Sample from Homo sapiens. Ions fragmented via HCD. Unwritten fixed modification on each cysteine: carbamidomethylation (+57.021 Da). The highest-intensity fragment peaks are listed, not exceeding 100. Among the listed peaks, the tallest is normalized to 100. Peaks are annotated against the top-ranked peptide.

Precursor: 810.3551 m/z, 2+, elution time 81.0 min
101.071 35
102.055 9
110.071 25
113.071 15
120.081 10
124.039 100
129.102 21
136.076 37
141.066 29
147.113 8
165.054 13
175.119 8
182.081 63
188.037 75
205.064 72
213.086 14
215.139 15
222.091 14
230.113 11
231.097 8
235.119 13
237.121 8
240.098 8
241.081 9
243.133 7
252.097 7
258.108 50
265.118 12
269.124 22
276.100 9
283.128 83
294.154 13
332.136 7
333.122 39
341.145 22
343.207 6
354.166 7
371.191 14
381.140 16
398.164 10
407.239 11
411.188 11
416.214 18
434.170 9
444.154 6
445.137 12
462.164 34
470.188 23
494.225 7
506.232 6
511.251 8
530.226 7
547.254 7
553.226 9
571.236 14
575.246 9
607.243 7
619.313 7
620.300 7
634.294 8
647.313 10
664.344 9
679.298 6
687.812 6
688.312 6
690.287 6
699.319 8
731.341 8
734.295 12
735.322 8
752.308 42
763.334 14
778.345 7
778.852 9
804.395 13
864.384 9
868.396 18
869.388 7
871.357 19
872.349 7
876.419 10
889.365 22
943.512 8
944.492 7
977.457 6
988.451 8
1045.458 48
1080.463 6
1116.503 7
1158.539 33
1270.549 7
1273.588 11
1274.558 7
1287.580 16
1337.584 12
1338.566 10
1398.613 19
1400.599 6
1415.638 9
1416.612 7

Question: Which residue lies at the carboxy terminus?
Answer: Residue: tyrosine (Y).

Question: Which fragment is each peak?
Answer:
y1 +Y 182.081
y2 +T 283.128
y6 752.308
y7 +H 889.365
y9 +GV 1045.458
y10 +L 1158.539
y11 +E 1287.580
y12 +Q 1415.638
b2 +GM(ox) 205.064
b3 +Q 333.122
b4 +E 462.164
b5 +L 575.246
b7 +GV 731.341
b8 +H 868.396
b12 1337.584
y2-H2O 265.118
y6-H2O 734.295
y7-H2O 871.357
y7-NH3 872.349
y11-NH3 1270.549
y12-NH3 1398.613
y12-H2O 2+ 699.319
b2-CH4SO 141.066
b3-CH4SO 269.124
b4-CH4SO 398.164
b4-H2O 444.154
b4-NH3 445.137
b5-CH4SO 511.251
b8-CH4SO 804.395
a4 434.170
a5 547.254
internal PD 213.086
internal EL-CO 215.139
internal QE-CO 230.113
internal ET 231.097
internal HP 235.119
internal QE-H2O 240.098
internal EL 243.133
internal QE 258.108
internal M(ox)Q 276.100
internal GVH 294.154
internal PDQ 341.145
internal QEL 371.191
internal LGVH 407.239
internal PDQE 470.188
internal PDQET 571.236
imm. Q 101.071
imm. E 102.055
imm. H 110.071
imm. Y 136.076

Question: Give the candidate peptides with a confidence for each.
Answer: GM(ox)QELGVHPDQETY (confidence 0.99)

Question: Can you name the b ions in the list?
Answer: b2, b3, b4, b5, b7, b8 and b12.

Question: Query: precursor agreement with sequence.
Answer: Computed m/z 810.3539, giving +1.4 ppm error.